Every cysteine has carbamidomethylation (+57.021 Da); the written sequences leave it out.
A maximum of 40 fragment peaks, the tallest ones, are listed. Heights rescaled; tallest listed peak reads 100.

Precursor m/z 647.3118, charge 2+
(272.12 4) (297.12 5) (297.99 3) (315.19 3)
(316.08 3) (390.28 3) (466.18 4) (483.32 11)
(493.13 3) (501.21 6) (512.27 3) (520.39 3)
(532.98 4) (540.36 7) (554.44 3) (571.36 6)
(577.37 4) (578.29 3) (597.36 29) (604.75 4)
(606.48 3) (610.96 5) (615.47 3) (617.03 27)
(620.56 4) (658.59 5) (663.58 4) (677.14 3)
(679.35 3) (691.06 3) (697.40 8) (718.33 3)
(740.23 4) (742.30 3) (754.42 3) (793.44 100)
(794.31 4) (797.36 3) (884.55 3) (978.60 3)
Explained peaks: no assignments
Candidates, best first: none found
Neutral mass: 1292.609 Da

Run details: Proteolytic enzyme: trypsin. Fragment tolerance: 0.5 m/z.